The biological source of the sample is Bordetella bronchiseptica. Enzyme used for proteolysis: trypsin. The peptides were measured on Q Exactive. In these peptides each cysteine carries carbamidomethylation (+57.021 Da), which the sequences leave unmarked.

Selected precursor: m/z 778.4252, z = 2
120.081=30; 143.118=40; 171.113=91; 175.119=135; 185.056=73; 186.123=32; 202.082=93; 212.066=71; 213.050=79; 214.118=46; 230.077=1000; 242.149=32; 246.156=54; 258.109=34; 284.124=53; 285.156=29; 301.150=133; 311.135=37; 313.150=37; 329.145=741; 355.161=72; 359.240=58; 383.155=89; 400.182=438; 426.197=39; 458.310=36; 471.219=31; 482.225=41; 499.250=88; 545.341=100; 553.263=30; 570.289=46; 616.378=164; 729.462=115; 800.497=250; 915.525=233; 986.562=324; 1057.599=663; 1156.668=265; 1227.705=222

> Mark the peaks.
VA-CO internal = 143.118 | VA internal = 171.113 | y1+ = 175.119 | NV-CO internal = 186.123 | a2+ = 202.082 | b2-H2O+ = 212.066 | b2-NH3+ = 213.050 | NV internal = 214.118 | b2+ = 230.077 | AVA internal = 242.149 | y2+ = 246.156 | AAD internal = 258.109 | NVA internal = 285.156 | a3+ = 301.150 | b3-H2O+ = 311.135 | b3+ = 329.145 | y3+ = 359.240 | b4-NH3+ = 383.155 | b4+ = 400.182 | y4+ = 458.310 | b5-NH3+ = 482.225 | b5+ = 499.250 | y5+ = 545.341 | b6-NH3+ = 553.263 | b6+ = 570.289 | y6+ = 616.378 | y7+ = 729.462 | y8+ = 800.497 | y9+ = 915.525 | y10+ = 986.562 | y11+ = 1057.599 | y12+ = 1156.668 | y13+ = 1227.705

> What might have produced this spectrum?
DNVAVAADAIASVLAR, confident, 99%